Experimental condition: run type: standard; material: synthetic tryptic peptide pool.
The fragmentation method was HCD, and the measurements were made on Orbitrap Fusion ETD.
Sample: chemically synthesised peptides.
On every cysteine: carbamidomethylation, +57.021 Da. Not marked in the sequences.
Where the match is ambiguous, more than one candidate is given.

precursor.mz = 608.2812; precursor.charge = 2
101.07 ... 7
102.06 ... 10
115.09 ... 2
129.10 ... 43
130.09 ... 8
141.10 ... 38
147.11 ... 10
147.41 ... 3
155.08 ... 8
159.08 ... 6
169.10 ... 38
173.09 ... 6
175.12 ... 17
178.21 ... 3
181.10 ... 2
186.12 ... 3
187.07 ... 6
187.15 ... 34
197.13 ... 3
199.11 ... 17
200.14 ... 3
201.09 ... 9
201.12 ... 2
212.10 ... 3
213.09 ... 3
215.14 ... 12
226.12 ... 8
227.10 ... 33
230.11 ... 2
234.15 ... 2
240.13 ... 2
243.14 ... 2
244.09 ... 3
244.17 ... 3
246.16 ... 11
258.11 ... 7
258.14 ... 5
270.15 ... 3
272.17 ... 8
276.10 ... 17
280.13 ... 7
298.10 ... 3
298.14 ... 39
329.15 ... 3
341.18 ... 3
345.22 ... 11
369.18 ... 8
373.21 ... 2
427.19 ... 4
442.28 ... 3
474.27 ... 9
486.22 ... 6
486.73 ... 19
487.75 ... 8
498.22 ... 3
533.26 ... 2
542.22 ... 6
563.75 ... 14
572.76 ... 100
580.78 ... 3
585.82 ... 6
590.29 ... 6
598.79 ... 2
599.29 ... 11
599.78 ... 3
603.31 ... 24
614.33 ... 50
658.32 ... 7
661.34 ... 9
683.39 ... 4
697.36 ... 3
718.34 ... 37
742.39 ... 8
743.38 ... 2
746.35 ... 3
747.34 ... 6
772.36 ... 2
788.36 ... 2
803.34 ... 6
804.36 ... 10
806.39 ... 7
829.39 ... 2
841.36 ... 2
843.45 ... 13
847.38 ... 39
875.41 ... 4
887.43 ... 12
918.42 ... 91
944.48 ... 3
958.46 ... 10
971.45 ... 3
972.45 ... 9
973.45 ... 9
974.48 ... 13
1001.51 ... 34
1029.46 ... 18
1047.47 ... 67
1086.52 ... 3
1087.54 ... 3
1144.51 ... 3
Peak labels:
* 175.12 = y1 +R
* 246.16 = y2 +A
* 345.22 = y3 +V
* 474.27 = y4 +E
* 603.31 = y5 +E
* 718.34 = y6 +D
* 847.38 = y7 +E
* 918.42 = y8 +A
* 1047.47 = y9 +E
* 572.76 = y10++ +P
* 169.10 = b2 +AP
* 298.14 = b3 +E
* 369.18 = b4 +A
* 498.22 = b5 +E
* 1029.46 = y9-H2O
* 563.75 = y10-H2O++
* 280.13 = b3-H2O
* 141.10 = a2
* 270.15 = a3
* 341.18 = a4
* 173.09 = EA-CO internal
* 199.11 = PE-CO internal
* 201.09 = EA internal
* 227.10 = PE internal
* 427.19 = PEAE internal
* 542.22 = PEAED internal
* 102.06 = immonium E
Ranked matches:
* APEAEDEEVAR [high]
Monoisotopic mass: 1214.5415 Da | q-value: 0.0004